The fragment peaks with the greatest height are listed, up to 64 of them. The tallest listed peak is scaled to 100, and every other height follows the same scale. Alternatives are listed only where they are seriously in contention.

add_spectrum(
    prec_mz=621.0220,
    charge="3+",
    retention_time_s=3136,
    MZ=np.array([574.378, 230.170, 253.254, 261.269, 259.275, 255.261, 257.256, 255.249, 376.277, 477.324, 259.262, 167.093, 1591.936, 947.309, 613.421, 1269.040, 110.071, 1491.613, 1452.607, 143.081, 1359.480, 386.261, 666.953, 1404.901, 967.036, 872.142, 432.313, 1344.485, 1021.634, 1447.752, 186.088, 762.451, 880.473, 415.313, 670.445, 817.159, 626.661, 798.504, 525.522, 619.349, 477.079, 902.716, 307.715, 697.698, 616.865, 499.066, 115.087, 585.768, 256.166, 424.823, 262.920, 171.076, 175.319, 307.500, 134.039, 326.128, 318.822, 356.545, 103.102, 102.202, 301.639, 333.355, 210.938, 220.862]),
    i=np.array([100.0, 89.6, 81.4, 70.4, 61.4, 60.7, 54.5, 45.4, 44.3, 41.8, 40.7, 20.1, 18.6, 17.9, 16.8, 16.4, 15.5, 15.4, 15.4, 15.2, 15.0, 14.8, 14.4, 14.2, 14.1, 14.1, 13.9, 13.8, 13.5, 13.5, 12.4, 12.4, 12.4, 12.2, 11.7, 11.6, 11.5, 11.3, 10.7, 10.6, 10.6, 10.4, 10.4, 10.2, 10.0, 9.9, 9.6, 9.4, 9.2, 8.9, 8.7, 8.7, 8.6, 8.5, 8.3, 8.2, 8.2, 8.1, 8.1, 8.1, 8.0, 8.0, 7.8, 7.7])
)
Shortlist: {"AALK[TMT6plex]GQGDESTPTK[TMT6plex]": "99%"}
Elemental formula: C74[13C]8H139N19[15N]2O27 | Monoisotopic mass: 1860.0358 Da | Intensity explained: 28% | Backbone bonds with an ion: 9 of 13 | Protein: Endonuclease/exonuclease/phosphatase domain-containing protein (MGAL_10B017030, A0A8B6C964) | Precursor neutral mass: 1860.044 Da | Residues whose order the peaks leave open: G7-E9, S10-T11
Identified fragments:
y3	574.378
cleaved tag	230.170
y1	376.277
y2	477.324
b4	613.421
b2	143.081
y5	762.451
b5	670.445
b6	798.504
a2	115.087
b3	256.166

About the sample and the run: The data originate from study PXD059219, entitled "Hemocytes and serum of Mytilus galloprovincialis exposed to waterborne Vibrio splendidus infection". Derived from Mytilus galloprovincialis. Sample conditions: run type: fraction series; material: hemocytes; tmt mix: 5 control and 5 Vibrio splendidus infected pools; fraction: high pH fraction 4. enzyme=trypsin. Analysis was carried out on LTQ Orbitrap Elite.